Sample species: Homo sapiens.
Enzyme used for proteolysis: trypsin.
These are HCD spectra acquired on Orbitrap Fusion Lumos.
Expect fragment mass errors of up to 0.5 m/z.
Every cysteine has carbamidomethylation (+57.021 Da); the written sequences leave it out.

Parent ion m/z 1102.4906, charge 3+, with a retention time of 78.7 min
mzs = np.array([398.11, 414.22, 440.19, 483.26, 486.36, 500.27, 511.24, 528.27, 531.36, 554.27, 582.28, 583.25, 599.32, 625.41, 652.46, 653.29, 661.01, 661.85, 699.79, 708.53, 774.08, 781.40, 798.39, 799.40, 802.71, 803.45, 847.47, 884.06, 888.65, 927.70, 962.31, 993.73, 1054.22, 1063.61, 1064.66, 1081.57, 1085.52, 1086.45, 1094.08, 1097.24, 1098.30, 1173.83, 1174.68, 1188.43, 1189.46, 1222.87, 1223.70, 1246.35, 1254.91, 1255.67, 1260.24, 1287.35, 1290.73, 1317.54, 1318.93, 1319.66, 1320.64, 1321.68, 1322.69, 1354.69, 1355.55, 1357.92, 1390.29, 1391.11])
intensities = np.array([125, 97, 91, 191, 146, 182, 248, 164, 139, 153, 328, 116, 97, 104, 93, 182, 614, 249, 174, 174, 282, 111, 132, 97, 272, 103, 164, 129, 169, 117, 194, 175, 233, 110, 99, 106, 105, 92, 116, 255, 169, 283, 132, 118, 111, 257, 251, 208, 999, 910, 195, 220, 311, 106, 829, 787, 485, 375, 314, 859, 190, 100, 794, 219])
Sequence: ANDGGLAAGAPAM[+15.9949]HMASYGPEPCTDNSDSLIAK - 80%; alternatively ANDGGLAAGAPAMHM[+15.9949]ASYGPEPCTDNSDSLIAK - 20%
These differ only in where the modification sits.
Protein match: A-kinase anchor protein 8 (AKAP8, O43823)
Protein positions: 63-95
Protein's organism: Homo sapiens
Neutral mass: 3304.450 Da
Assignments under the best match: b5-NH3 at 398.11 | a6 at 500.27 | b6-NH3 at 511.24 | b6 at 528.27 | y5 at 531.36 | b7-NH3 at 582.28 | b7-NH3 13C at 583.25 | b7 at 599.32 | b8-NH3 at 653.29 | y12++ at 661.01 | y14++ at 774.08 | b10 at 798.39 | y8 at 847.47 | y16++ at 884.06 | y17++ at 927.70 | y9 at 962.31 | b21++ at 993.73 | y10 at 1063.61 | a13 at 1085.52 | y20++ at 1097.24 | y23++ at 1254.91 | b26++ at 1287.35 | y25++ at 1318.93